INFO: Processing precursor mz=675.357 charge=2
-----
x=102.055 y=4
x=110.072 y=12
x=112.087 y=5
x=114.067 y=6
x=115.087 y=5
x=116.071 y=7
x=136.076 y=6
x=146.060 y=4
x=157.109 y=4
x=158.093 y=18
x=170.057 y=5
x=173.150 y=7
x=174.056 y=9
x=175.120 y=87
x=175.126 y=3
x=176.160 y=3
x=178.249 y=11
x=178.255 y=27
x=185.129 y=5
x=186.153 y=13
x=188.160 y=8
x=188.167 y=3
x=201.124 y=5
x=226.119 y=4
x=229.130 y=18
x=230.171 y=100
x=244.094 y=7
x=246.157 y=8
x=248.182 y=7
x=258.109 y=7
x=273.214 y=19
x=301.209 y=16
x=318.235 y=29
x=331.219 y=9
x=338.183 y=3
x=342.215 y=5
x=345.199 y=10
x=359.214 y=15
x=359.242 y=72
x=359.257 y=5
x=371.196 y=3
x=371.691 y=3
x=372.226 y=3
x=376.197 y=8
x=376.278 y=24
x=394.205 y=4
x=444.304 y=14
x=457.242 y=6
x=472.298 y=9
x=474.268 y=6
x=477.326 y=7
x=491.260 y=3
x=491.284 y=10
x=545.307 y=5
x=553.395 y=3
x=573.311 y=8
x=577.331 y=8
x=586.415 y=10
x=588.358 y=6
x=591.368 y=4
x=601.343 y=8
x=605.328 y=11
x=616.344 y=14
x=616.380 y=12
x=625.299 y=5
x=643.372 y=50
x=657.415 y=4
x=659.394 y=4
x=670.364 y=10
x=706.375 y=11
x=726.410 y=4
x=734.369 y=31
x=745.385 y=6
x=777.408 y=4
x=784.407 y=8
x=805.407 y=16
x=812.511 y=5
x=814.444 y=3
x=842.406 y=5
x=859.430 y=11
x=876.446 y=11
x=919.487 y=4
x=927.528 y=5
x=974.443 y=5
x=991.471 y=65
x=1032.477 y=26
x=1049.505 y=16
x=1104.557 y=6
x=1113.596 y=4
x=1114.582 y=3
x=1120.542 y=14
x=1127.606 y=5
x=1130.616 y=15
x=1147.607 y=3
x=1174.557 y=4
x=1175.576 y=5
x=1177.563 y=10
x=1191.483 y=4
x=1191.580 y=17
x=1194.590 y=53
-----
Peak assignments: 102.06 E immonium; 112.09 R-NH3 immonium; 157.11 y1-H2O; 158.09 y1-NH3; 175.12 y1; 185.13 internal LA; 229.13 y2-NH3; 230.17 tag ion; 244.09 internal NE; 246.16 y2; 258.11 internal AAD; 273.21 a1; 301.21 b1; 342.22 y3-NH3; 359.24 y3; 371.20 internal AADL; 457.24 y4-NH3; 474.27 y4; 491.28 b2; 545.31 y5; 577.33 a3; 605.33 b3; 616.34 y6; 706.38 a4; 734.37 b4; 745.39 y7; 777.41 a5; 805.41 b5; 842.41 y8-NH3; 859.43 y8; 876.45 b6; 974.44 b7-NH3; 991.47 b7; 1032.48 y9-NH3; 1049.51 y9; 1104.56 b8
Peptide call: [+229.1629]-AW[+3.9949]NEAADLAR 90%
Modified residues: a TMT 6/10/11-plex tag on the N-terminus and oxidation to kynurenine on W2
Chemical formula: C55[13C]4H93N16[15N]O19
Theoretical neutral mass: 1348.6938 Da
Matched intensity: 53%
Bonds covered: 9 of 9
Protein: Ferredoxin (Dhaf_2795, B8FXA0)
Residues the ladder does not order: none

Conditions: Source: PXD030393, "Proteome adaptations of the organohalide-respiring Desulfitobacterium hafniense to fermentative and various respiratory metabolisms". Species of origin: Desulfitobacterium hafniense DCB-2. Sample conditions: strain: DCB-2; material: cells; extract: OFF-Gel peptide fraction; fraction: 01. Protein cleavage by trypsin. The measurements used Orbitrap Fusion Lumos as the mass spectrometer and HCD for fragmentation.